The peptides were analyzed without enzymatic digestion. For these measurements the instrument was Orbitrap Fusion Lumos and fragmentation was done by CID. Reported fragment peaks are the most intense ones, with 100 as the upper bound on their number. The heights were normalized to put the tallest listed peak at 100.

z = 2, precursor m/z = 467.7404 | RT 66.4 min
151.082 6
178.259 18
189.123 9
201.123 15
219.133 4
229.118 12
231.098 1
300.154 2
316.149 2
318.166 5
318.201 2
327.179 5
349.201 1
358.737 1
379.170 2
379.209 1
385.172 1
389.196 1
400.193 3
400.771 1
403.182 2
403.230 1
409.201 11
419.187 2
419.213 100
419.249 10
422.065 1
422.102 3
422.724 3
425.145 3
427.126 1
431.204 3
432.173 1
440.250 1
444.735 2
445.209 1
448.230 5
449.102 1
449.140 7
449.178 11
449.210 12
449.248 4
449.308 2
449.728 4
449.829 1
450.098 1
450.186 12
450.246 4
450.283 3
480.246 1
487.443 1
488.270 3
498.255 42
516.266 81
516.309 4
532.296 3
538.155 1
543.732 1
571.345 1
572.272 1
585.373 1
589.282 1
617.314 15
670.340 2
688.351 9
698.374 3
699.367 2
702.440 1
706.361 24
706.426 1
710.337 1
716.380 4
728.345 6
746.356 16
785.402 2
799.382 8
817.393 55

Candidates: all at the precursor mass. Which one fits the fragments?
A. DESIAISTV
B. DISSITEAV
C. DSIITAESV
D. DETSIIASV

B, sequence DISSITEAV. Ion types: b and y; matched: 3 for A, 12 for B, 2 for C and 1 for D.

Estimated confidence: confident, 99%
Annotated peaks:
y2: 189.123
y3: 318.166
y4: 419.213
y5: 532.296
y7: 706.361
b2: 229.118
b3: 316.149
b4: 403.182
b5: 516.266
b6: 617.314
b7: 746.356
b8: 817.393
y3-H2O: 300.154
y7-H2O: 688.351
b4-H2O: 385.172
b5-H2O: 498.255
b7-H2O: 728.345
b8-H2O: 799.382
a2: 201.123
a5: 488.270
internal TE: 231.098